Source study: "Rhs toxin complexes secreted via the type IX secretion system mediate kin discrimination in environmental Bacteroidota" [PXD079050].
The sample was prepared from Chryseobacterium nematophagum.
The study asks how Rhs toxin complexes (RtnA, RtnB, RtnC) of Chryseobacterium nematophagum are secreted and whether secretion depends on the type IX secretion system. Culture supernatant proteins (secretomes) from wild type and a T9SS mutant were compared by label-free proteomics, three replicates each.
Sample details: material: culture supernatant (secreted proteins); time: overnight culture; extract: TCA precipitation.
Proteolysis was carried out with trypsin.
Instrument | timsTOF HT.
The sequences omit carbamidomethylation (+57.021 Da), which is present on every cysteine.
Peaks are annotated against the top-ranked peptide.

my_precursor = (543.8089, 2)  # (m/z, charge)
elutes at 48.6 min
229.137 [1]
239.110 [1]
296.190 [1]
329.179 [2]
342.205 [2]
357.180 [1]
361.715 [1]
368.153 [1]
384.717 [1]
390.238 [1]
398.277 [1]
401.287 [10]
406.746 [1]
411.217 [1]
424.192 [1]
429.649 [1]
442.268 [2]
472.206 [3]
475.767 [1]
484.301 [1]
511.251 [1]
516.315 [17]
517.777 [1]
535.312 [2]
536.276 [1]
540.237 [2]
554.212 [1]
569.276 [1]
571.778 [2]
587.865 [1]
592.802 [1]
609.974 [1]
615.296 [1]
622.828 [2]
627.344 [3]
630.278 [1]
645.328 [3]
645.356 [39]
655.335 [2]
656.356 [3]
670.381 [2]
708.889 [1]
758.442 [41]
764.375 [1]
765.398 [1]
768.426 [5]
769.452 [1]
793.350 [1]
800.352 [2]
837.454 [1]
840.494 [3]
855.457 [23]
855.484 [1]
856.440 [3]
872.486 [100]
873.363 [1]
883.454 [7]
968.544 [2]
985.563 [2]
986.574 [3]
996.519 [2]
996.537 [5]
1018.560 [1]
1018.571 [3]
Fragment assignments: 329.179: b3, 342.205: int. DII, 401.287: y3, 442.268: b4, 472.206: int. NLED, 516.315: y4, 627.344: y5-H2O, 645.356: y5, 758.442: y6, 855.457: y7-NH3, 872.486: y7, 968.544: y8-NH3, 985.563: y8
Rank 1: TLNLEDIIR
Probability: 99%
Not ruled out: nothing close
Mods: none; Chemical formula: C47H83N13O16; Calculated monoisotopic mass: 1085.6081 Da; Explained intensity: 72%; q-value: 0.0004; Protein: Glutamate--tRNA ligase (gltX, A0A3M7TM37); Species: Chryseobacterium nematophagum; Observed mass: 1085.603 Da; Order taken from the database: I7-R9